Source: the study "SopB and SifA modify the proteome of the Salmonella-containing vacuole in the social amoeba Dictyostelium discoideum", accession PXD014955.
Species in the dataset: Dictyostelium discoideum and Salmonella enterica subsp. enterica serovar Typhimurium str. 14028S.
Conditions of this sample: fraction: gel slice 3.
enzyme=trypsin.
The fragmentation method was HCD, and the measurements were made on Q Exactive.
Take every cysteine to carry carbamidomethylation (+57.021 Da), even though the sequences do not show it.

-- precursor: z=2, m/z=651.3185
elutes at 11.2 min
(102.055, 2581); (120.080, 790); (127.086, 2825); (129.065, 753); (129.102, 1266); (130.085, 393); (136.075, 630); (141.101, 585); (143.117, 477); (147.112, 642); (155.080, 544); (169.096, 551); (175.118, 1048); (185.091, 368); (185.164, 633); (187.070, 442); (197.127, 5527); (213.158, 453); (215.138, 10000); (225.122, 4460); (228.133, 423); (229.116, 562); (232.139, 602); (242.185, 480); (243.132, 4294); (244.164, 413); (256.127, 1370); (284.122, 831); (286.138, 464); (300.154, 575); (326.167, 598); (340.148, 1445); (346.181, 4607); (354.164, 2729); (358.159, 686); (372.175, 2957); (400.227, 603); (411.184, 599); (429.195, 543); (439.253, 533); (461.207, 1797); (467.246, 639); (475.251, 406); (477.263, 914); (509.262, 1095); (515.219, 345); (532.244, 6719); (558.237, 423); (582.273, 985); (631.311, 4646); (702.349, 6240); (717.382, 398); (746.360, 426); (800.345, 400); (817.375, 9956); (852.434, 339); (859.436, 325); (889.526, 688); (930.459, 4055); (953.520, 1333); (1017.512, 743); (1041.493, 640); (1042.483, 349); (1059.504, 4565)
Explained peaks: a1 = 102.055, y1 = 175.118, internal DA = 187.070, a2 = 215.138, b2-18 = 225.122, internal ID = 229.116, y2 = 232.139, b2 = 243.132, internal DAV = 286.138, internal IDA = 300.154, internal EID-18 = 340.148, y3 = 346.181, b3-18 = 354.164, internal EID = 358.159, b3 = 372.175, internal EIDA = 429.195, y4 = 461.207, b4-18 = 467.246, y5-17 = 515.219, y5 = 532.244, b5-18 = 582.273, y6 = 631.311, y7 = 702.349, y8-17 = 800.345, y8 = 817.375, y9 = 930.459, y10-18 = 1041.493, y10-17 = 1042.483, y10 = 1059.504
Peptide: EIEIDAVADNGR
Assignment confidence: near certain, 99%
Other possibilities: none in contention
Formula: C53H88N16O22 | Monoisotopic mass: 1300.6259 Da | Precursor error: -2.7 ppm | Share of listed intensity explained: 73% | Bond coverage: 10 of 11 | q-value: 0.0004 | Protein match: Multifunctional protein pyr1-3 (pyr1-3, P20054) | Protein's organism: Dictyostelium discoideum | Order taken from the database: E1-I2